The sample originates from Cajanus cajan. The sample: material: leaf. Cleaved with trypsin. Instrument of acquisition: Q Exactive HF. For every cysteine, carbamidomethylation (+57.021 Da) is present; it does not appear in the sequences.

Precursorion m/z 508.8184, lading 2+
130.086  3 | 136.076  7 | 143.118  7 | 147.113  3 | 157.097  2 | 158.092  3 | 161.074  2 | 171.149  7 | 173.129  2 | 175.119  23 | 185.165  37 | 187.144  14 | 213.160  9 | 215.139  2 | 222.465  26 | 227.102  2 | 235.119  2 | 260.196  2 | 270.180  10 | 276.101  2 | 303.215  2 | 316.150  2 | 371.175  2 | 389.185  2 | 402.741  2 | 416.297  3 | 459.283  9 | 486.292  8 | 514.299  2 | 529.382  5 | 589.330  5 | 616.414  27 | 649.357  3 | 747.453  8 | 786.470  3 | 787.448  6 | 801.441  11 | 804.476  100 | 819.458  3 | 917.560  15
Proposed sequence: VLGMSLLKR - confident
Chemical formula: C45H85N13O11S
Calculated mass: 1015.6212 Da
Share of listed intensity explained: 70%
Backbone bonds with an ion: 8 of 8
From protein: Lactoylglutathione lyase (KK1_022209, A0A151TNH1)
Neutral mass: 1015.622 Da
Stretches of unproven order: none
Peak annotations:
130.086  3 ? | 136.076  7 ? | 143.118  7 ? | 147.113  3 ? | 157.097  2 ? | 158.092  3 y1-NH3+ | 161.074  2 ? | 171.149  7 ? | 173.129  2 ? | 175.119  23 y1+ | 185.165  37 a2+ | 187.144  14 ? | 213.160  9 b2+ | 215.139  2 ? | 222.465  26 ? | 227.102  2 ? | 235.119  2 ? | 260.196  2 ? | 270.180  10 b3+ | 276.101  2 int. GMS | 303.215  2 y2+ | 316.150  2 ? | 371.175  2 ? | 389.185  2 int. LGMS | 402.741  2 y7++ | 416.297  3 y3+ | 459.283  9 y8++ | 486.292  8 ? | 514.299  2 ? | 529.382  5 y4+ | 589.330  5 ? | 616.414  27 y5+ | 649.357  3 ? | 747.453  8 y6+ | 786.470  3 y7-H2O+ | 787.448  6 y7-NH3+ | 801.441  11 ? | 804.476  100 y7+ | 819.458  3 ? | 917.560  15 y8+